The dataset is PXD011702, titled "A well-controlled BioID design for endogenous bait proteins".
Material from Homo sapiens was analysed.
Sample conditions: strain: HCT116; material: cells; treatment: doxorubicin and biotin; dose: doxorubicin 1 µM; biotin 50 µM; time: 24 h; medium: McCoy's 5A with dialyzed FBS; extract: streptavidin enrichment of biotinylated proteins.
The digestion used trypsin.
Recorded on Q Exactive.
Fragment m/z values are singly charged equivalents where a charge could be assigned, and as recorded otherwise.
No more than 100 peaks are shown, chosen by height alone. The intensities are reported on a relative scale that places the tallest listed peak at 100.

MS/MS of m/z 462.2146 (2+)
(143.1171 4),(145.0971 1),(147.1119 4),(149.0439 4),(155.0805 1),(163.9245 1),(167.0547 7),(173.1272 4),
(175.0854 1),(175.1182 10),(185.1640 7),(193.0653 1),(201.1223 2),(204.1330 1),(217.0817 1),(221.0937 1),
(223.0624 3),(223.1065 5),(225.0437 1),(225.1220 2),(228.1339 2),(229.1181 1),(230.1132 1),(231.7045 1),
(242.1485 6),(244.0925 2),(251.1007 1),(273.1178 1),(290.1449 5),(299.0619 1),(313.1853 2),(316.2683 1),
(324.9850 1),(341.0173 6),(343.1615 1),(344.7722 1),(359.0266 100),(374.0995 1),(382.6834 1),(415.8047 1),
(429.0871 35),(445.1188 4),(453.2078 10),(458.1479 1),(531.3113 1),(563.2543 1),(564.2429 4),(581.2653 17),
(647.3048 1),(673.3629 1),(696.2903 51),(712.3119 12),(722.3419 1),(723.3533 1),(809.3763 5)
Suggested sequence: GGIDQYDR (99%)
Modifications: none | Chemical formula: C38H58N12O15 | Calculated mass: 922.4145 Da | Precursor error: +0.2 ppm | Matched intensity: 32% | Cleavages seen: 6 of 7 | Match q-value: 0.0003 | Source protein: Probable ATP-dependent RNA helicase DDX46 (DDX46, Q7L014) | Residues: 651-658 | Observed mass: 922.415 Da
Peak identities: 175.1182 [y1], 228.1339 [b3], 273.1178 [y2-17], 290.1449 [y2], 343.1615 [b4], 453.2078 [y3], 563.2543 [y4-18], 564.2429 [y4-17], 581.2653 [y4], 696.2903 [y5], 809.3763 [y6]